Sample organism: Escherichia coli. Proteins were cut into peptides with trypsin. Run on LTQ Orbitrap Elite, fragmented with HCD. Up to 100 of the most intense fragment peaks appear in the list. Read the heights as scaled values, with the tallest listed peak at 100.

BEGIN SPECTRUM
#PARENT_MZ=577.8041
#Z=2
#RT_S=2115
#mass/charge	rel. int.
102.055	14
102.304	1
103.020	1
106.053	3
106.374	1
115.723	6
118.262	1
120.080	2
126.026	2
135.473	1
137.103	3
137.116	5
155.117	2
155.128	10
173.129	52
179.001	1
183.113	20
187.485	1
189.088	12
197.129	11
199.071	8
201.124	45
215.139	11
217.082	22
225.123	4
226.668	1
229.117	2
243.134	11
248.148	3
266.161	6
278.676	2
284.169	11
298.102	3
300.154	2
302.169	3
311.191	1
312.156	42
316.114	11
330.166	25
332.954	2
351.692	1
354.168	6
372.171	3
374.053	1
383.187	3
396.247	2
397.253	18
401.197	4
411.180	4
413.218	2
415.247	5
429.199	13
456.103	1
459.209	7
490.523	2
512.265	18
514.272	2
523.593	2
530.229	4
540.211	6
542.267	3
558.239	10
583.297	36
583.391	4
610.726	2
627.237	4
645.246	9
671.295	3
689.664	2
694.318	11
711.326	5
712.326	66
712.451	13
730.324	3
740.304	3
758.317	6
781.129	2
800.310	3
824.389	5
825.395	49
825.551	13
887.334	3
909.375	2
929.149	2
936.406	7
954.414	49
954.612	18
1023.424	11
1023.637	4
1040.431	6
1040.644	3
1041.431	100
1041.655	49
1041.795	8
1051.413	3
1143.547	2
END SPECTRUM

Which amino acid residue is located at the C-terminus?
That is lysine (K).

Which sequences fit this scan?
{"ISEIEADLEK(+8.01)": "99%"}

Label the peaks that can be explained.
102.06,Imm-E
137.12,y1-H2O
155.13,y1
173.13,a2
183.11,b2-H2O
201.12,b2
266.16,y2-H2O
284.17,y2
298.10,int EAD-H2O
300.15,int ADL
302.17,a3
312.16,b3-H2O
316.11,int EAD
330.17,b3
354.17,int EIE-H2O
372.17,int EIE
397.25,y3
413.22,y7^2
429.20,int IEAD
459.21,int SEIE

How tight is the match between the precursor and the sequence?
Computed m/z 577.8052, giving -1.8 ppm error.